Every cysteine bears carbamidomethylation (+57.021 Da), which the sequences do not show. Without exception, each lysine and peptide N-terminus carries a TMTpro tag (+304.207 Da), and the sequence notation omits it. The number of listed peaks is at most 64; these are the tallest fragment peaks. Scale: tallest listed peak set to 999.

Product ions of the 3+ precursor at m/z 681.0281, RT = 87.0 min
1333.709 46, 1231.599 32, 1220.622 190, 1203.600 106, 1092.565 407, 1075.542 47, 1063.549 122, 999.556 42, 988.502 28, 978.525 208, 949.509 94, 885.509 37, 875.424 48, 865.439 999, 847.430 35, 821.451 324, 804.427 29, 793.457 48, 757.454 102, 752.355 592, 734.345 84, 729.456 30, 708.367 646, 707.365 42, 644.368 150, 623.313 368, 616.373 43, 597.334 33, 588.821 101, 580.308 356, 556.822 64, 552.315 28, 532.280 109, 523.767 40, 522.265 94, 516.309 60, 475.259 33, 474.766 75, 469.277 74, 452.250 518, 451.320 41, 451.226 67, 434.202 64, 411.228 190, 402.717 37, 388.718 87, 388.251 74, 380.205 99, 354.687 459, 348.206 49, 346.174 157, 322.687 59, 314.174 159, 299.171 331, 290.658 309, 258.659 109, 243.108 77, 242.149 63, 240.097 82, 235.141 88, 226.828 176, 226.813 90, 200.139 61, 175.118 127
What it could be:
* M[Oxidation]QQLQNIIETAFER (confidence 99%)
Chemical formula: C82[13C]7H146N22[15N]2O28S
Matched intensity: 65%
Bonds covered: 12 of 13
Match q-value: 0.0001
Residues the ladder does not order: F12-E13
What each peak is:
865.439 → y7
708.367 → b3
752.355 → y6
452.250 → b1
1092.565 → y9
623.313 → y5
580.308 → b2
821.451 → b4
978.525 → y8
1220.622 → y10
644.368 → b3-CH4SO
175.118 → y1
1063.549 → b6
1203.600 → y10-NH3
757.454 → b4-CH4SO
522.265 → y4
949.509 → b5
734.345 → y6-H2O
243.108 → int. QN
469.277 → int. LQNI
451.226 → y3
434.202 → y3-NH3
242.149 → int. QL
516.309 → b2-CH4SO
793.457 → a4
1075.542 → y9-NH3
1333.709 → y11
999.556 → b6-CH4SO
885.509 → b5-CH4SO
847.430 → y7-H2O
804.427 → b4-NH3
552.315 → a2

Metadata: Digestion: trypsin. Which instrument? Orbitrap Fusion Lumos.